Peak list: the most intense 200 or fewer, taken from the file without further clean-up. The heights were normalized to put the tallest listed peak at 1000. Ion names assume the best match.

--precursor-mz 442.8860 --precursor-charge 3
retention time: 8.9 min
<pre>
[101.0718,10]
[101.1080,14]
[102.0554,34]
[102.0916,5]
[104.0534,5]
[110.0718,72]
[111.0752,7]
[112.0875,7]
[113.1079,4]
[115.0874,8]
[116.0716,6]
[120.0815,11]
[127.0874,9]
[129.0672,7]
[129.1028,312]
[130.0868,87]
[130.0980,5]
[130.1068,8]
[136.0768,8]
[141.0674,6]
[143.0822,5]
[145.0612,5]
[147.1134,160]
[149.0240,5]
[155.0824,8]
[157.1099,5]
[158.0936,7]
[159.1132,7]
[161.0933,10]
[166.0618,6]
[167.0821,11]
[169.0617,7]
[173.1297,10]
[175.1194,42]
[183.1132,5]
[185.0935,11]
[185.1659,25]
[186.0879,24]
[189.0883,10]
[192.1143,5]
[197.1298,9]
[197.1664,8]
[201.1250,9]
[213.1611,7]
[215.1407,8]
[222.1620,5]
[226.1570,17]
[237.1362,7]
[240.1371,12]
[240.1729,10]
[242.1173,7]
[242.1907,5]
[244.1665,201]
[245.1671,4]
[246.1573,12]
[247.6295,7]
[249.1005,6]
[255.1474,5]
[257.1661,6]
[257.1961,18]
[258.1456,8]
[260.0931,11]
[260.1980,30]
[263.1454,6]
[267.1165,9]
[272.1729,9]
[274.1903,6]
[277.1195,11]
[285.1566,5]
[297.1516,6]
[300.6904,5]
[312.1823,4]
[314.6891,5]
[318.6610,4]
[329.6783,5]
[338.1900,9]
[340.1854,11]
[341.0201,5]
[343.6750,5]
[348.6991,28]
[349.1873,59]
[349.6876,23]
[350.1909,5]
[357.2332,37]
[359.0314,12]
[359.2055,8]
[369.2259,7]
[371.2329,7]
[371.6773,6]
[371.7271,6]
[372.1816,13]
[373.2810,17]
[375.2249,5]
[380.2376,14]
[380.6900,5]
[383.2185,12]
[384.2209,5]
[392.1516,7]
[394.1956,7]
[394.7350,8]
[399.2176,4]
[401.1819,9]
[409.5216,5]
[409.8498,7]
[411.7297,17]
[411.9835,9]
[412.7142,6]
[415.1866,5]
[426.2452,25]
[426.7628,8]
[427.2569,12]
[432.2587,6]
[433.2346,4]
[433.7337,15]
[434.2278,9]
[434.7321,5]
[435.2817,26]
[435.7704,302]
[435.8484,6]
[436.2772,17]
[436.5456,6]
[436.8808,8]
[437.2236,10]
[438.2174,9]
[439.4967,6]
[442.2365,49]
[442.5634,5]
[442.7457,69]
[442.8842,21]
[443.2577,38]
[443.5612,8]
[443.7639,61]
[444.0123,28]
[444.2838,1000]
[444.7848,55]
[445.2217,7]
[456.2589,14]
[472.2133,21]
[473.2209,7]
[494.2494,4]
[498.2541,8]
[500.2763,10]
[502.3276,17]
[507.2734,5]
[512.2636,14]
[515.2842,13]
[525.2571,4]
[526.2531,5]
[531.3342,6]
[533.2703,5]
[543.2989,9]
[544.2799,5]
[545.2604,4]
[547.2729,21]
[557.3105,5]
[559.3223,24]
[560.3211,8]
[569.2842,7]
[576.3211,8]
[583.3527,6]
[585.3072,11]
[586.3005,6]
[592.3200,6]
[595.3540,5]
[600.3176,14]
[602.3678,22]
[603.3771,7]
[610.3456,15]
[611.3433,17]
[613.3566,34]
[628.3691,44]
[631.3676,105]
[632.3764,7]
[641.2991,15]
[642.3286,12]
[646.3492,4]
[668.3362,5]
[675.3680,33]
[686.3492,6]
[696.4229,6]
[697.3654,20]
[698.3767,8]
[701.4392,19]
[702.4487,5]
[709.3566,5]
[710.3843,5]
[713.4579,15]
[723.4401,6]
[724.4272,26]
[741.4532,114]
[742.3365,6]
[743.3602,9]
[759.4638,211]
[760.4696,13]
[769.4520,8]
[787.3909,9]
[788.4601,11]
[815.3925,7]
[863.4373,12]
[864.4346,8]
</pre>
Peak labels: 175.1194 is y1+, 246.1573 is y2+, 383.2185 is y3+, 192.1143 is y3++, 512.2636 is y4+, 641.2991 is y5+, 498.2541 is y9++, 686.3492 is b7+, 815.3925 is b8+, 157.1099 is y1-H2O+, 158.0936 is y1-NH3+, 494.2494 is y4-H2O+, 247.6295 is y4-H2O++, 185.0935 is b2-H2O+, 668.3362 is b7-H2O+, 787.3909 is a8+, 436.8808 is parent-H2O+++, 442.8842 is parent+++, 102.0554 is imm E, 110.0718 is imm H, 112.0875 is imm R-NH3, 111.0752 is imm H iso1, 384.2209 is y3+ iso1
Likeliest peptide: TTEIPGSEEHAR [very likely]
Modifications: none
Molecular formula: C54H87N17O22
Calculated mass: 1325.6212 Da
Cleavages seen: 6 of 11
Source protein: Family with sequence similarity 170, member A (Fam170a, A0A494BAQ9)
Protein positions: 322-333
Observed mass: 1325.636 Da

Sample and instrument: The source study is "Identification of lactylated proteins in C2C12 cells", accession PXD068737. The origin of the sample is Mus musculus. Experimental condition: strain: C2C12; material: cells; treatment: lactate; dose: 50 mM; extract: anti-lactyl-lysine immunoprecipitation. Digestion enzyme: trypsin. Mass spectrometer Orbitrap Exploris 480, fragmentation HCD.